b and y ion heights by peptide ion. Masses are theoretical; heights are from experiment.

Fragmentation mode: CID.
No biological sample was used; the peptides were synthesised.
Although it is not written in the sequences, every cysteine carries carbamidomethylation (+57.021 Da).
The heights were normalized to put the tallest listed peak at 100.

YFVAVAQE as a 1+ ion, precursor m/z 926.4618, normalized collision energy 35
  276.119  2 (y2)
  311.139  4 (b2)
  347.156  2 (y3)
  410.207  9 (b3)
  446.225  11 (y4)
  481.245  34 (b4)
  517.262  15 (y5)
  580.313  84 (b5)
  616.330  14 (y6)
  651.350  100 (b6)
  763.398  1 (y7)
  779.409  93 (b7)

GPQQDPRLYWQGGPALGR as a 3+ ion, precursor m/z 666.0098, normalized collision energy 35
  283.140  2 (b3)
  411.199  2 (b4)
  471.251  2 (y9++)
  513.314  4 (y5)
  526.226  14 (b5)
  528.267  3 (b9++)
  570.336  4 (y6)
  609.325  4 (y11++)
  621.307  5 (b10++)
  627.357  18 (y7)
  685.336  9 (b11++)
  713.847  3 (b12++)
  735.902  100 (y13++)
  742.357  7 (b13++)
  755.416  5 (y8)
  793.415  8 (y14++)
  857.445  18 (y15++)
  892.464  1 (b8)
  921.474  8 (y16++)
  941.495  7 (y9)
  1055.527  2 (b9)

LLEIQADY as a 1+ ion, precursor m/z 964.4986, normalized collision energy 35
  297.108  3 (y2)
  356.218  11 (b3)
  469.302  10 (b4)
  496.204  16 (y4)
  597.361  22 (b5)
  609.288  13 (y5)
  668.398  41 (b6)
  738.330  8 (y6)
  783.425  100 (b7)
  851.415  2 (y7)

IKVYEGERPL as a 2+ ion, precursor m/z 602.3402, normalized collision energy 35
  229.155  8 (y2)
  242.186  23 (b2)
  286.164  3 (y5++)
  341.255  24 (b3)
  385.256  9 (y3)
  410.216  1 (b7++)
  432.217  2 (y7++)
  481.751  4 (y8++)
  488.267  33 (b8++)
  504.318  9 (b4)
  514.298  11 (y4)
  536.793  42 (b9++)
  545.798  65 (y9++)
  571.320  49 (y5)
  633.361  12 (b5)
  690.382  2 (b6)
  700.362  25 (y6)
  819.425  6 (b7)
  863.426  74 (y7)
  962.494  100 (y8)
  975.526  12 (b8)

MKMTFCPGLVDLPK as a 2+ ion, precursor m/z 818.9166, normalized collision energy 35
  244.166  9 (y2)
  260.143  12 (b2)
  357.250  21 (y3)
  371.229  2 (y7++)
  391.183  17 (b3)
  419.755  2 (y8++)
  448.695  2 (b7++)
  472.277  16 (y4)
  492.231  11 (b4)
  499.771  1 (y9++)
  571.345  13 (y5)
  573.305  3 (y10++)
  583.282  1 (b10++)
  623.829  3 (y11++)
  639.299  29 (b5)
  684.429  6 (y6)
  689.349  4 (y12++)
  697.337  3 (b12++)
  741.451  9 (y7)
  745.864  2 (b13++)
  753.396  25 (y13++)
  799.330  50 (b6)
  838.503  100 (y8)
  896.383  4 (b7)
  953.404  3 (b8)
  998.534  75 (y9)
  1066.488  11 (b9)
  1145.602  47 (y10)
  1165.557  16 (b10)
  1246.650  56 (y11)
  1280.584  37 (b11)
  1377.691  68 (y12)
  1393.668  49 (b12)
  1505.786  1 (y13)

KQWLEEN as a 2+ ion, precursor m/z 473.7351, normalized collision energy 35
  257.161  15 (b2)
  262.103  30 (y2)
  343.187  2 (b5++)
  391.146  37 (y3)
  407.708  8 (b6++)
  443.240  39 (b3)
  504.230  34 (y4)
  556.324  82 (b4)
  685.367  100 (b5)
  690.309  51 (y5)
  814.409  84 (b6)
  818.368  3 (y6)

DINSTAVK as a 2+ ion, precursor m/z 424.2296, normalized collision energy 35
  147.113  4 (y1)
  229.118  28 (b2)
  246.181  2 (y2)
  317.218  2 (y3)
  343.161  4 (b3)
  366.716  2 (y7++)
  418.266  2 (y4)
  505.298  12 (y5)
  602.278  5 (b6)
  619.341  100 (y6)
  701.346  5 (b7)

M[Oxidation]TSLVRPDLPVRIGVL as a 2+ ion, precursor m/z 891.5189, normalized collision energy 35
  557.377  1 (y5)
  691.385  4 (b12++)
  704.376  3 (b6)
  723.961  1 (y13++)
  747.927  1 (b13++)
  753.498  12 (y7)
  767.477  2 (y14++)
  776.437  3 (b14++)
  818.001  4 (y15++)
  825.972  9 (b15++)
  866.582  100 (y8)
  916.456  49 (b8)
  1029.540  6 (b9)
  1078.662  13 (y10)

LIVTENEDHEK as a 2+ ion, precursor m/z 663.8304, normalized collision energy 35
  227.175  14 (b2)
  276.155  2 (y2)
  326.244  5 (b3)
  413.214  6 (y3)
  427.292  2 (b4)
  450.688  2 (y7++)
  501.212  8 (y8++)
  528.241  7 (y4)
  550.746  100 (y9++)
  556.334  4 (b5)
  607.288  13 (y10++)
  657.284  3 (y5)
  771.327  18 (y6)
  799.420  2 (b7)
  900.369  16 (y7)
  914.447  3 (b8)
  1001.417  51 (y8)
  1051.505  5 (b9)
  1100.485  42 (y9)
  1180.548  5 (b10)

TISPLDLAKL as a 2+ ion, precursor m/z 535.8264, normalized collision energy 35
  215.139  25 (b2)
  260.197  5 (y2)
  302.171  9 (b3)
  331.234  2 (y3)
  385.245  1 (y7++)
  428.761  19 (y8++)
  444.318  3 (y4)
  470.279  31 (b9++)
  485.303  3 (y9++)
  512.308  5 (b5)
  559.345  1 (y5)
  627.335  3 (b6)
  769.482  17 (y7)
  811.456  6 (b8)
  856.514  100 (y8)
  939.551  3 (b9)

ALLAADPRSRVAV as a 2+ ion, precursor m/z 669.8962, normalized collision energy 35
  298.213  3 (b3)
  369.250  2 (b4)
  392.743  100 (y7++)
  440.287  2 (b5)
  526.304  4 (b10++)
  531.325  3 (y5)
  555.314  6 (b6)
  575.838  2 (b11++)
  577.836  2 (y11++)
  611.357  8 (b12++)
  634.378  1 (y12++)
  652.366  10 (b7)
  784.479  16 (y7)